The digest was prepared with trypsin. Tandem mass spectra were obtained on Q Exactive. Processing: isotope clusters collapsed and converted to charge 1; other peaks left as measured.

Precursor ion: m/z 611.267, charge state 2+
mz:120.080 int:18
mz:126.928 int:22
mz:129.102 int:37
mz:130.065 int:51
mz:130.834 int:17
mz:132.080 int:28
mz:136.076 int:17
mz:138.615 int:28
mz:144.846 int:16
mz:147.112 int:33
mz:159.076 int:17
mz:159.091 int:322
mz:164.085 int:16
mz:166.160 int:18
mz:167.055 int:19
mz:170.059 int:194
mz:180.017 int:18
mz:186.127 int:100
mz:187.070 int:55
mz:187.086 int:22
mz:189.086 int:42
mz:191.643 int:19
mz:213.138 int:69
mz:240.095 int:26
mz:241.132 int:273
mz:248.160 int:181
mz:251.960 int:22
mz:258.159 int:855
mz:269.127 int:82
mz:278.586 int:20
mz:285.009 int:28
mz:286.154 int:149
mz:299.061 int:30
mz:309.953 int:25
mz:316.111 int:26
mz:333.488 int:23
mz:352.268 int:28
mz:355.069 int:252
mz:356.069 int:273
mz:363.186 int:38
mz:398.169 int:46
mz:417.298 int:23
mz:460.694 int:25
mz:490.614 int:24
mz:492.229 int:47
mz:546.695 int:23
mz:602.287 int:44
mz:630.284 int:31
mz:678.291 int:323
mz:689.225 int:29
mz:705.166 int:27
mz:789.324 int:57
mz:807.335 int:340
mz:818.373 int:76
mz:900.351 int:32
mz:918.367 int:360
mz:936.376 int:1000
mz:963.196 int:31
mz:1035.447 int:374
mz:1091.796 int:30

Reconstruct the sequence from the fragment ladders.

The precursor appears at m/z 611.267 with charge 2+; its neutral mass is 1220.519 Da.

From the C-terminus, the y series, with water plus one proton (19.018) as its origin:
y1 147.112: +128.094 = K
y2 248.160: +101.048 = T
y3 363.186: +115.026 = D
y4 492.229: +129.043 = E
y ion 678.291: +186.062 = a gap (could be W, or A + D, or E + G, in either order)
y ion 807.335: +129.044 = E
y ion 936.376: +129.041 = E
y ion 1035.447: +99.071 = V
Gap from the last y ion to MH+: 186.08 = W

From these steps alone: WVEE[186.062]EDTK.

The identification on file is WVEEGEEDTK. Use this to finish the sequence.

The gap of 186.062 is GE, calculated 186.064.
Its calculated mass is 1220.520 Da, and the precursor gives 1220.519.

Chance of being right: 99%
Ion assignments:
| m/z | ion |
|---|---|
| 936.376 | y8 |
| 258.159 | a2 |
| 1035.447 | y9 |
| 918.367 | y8-H2O |
| 807.335 | y7 |
| 678.291 | y6 |
| 159.091 | imm(W) |
| 248.160 | y2 |
| 286.154 | b2 |
| 789.324 | y7-H2O |
| 187.070 | int EG |
| 492.229 | y4 |
| 363.186 | y3 |
| 129.102 | y1-H2O |
| 147.112 | y1 |
| 316.111 | int EEG |
| 159.076 | int EG-CO |